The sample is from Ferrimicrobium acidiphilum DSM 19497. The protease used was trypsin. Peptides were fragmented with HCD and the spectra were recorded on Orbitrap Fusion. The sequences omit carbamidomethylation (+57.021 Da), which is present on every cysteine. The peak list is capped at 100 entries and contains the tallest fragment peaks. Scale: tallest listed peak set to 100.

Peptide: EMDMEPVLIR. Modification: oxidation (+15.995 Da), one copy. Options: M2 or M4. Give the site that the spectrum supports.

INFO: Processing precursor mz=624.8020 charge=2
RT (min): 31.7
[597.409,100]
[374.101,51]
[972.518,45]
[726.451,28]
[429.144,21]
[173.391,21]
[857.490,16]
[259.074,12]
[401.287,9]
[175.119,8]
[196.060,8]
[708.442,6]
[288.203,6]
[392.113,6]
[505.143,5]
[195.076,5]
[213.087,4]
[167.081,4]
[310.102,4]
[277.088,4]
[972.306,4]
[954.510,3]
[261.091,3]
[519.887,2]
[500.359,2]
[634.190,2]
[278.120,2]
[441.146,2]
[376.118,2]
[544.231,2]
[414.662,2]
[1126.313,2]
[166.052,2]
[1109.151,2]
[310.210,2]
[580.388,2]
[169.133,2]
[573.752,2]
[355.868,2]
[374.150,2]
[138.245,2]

Fits M2, not M4: b(3) at 392.113, y(7) at 857.490 and y(8) at 972.518. The answer is M2, corresponding to EM[+15.9949]DMEPVLIR.

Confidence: 0.99
Peak labels:
m/z 175.119: y(1)
m/z 213.087: b(2)-CH4SO
m/z 259.074: b(2)-H2O
m/z 261.091: internal ME
m/z 277.088: b(2)
m/z 288.203: y(2)
m/z 374.101: b(3)-H2O
m/z 376.118: internal DME
m/z 392.113: b(3)
m/z 401.287: y(3)
m/z 500.359: y(4)
m/z 505.143: b(4)-H2O
m/z 597.409: y(5)
m/z 634.190: b(5)-H2O
m/z 708.442: y(6)-H2O
m/z 726.451: y(6)
m/z 857.490: y(7)
m/z 954.510: y(8)-H2O
m/z 972.518: y(8)